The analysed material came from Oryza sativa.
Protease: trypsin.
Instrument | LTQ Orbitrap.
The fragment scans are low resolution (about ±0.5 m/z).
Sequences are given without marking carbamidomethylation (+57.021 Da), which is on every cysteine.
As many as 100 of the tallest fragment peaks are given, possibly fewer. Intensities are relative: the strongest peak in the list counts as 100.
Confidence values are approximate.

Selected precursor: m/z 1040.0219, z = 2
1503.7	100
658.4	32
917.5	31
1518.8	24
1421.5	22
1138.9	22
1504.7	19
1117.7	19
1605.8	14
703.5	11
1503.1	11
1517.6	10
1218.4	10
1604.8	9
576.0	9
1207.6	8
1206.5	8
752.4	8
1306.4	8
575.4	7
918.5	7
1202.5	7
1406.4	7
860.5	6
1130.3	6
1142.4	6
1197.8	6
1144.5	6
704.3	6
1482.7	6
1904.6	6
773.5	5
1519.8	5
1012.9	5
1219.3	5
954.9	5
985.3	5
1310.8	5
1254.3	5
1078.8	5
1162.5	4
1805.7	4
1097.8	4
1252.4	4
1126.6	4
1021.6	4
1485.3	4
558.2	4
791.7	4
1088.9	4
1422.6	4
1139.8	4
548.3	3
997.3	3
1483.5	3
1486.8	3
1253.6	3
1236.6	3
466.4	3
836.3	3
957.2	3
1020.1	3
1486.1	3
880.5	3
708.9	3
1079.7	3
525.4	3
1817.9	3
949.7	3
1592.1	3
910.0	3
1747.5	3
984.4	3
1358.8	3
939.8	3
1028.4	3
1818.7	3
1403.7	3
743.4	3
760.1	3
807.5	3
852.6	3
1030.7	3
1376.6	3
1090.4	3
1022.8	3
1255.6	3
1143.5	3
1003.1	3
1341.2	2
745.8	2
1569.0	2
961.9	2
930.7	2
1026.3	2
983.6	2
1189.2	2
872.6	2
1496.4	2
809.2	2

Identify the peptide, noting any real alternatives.
FLDSLPSTTSLGSDPWLSR [0.99]

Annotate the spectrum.
mz,ion
548.3,a5
558.2,b5-H2O
576.0,b5
658.4,y5
773.5,y6
860.5,y7
917.5,y8
918.5,y8 M+1
1117.7,y10
1162.5,b11
1218.4,y11
1219.3,y11 M+1
1403.7,b14-H2O
1421.5,b14
1422.6,b14 M+1
1486.8,y14-NH3
1503.7,y14
1504.7,y14 M+1
1518.8,b15
1519.8,b15 M+1
1817.9,b17
1818.7,b17 M+1

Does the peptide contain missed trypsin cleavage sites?
None present.

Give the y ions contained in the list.
y5, y6, y7, y8, y10, y11 and y14.